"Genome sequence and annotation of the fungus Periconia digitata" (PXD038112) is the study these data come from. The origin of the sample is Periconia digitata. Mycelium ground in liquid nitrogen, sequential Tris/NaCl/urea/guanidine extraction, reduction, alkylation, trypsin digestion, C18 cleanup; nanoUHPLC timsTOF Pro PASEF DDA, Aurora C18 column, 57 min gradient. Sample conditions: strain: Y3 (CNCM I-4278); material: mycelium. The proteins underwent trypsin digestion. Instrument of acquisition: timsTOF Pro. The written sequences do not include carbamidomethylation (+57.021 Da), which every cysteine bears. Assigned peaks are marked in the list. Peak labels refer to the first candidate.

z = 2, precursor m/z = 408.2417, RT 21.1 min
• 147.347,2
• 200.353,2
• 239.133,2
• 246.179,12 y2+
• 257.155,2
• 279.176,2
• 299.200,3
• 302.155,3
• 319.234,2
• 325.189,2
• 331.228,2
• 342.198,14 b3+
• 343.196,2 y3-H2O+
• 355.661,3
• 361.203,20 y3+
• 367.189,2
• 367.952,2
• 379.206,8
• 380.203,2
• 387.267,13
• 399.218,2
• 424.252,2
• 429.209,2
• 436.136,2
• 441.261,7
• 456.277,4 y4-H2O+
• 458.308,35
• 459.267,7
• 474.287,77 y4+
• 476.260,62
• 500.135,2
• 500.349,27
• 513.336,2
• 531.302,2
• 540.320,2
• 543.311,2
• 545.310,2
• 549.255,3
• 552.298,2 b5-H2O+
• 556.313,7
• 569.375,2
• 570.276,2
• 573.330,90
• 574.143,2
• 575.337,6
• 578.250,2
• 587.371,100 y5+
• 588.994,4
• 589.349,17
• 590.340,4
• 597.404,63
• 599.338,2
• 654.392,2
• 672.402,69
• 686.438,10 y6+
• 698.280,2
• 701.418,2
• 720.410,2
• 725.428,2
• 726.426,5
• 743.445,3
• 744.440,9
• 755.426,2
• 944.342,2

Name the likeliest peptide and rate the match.
EVILDVK (prob. 98%)

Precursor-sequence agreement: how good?
The error is -13.7 ppm, given a calculated m/z of 408.2473.

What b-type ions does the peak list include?
b3.

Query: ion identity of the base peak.
Ion: y5+. m/z: 587.371. Corresponds to the last 5 residues (ILDVK), charge 1+.

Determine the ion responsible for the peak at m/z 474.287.
It is y4+ at m/z 474.287: the last 4 residues (LDVK), charge 1+.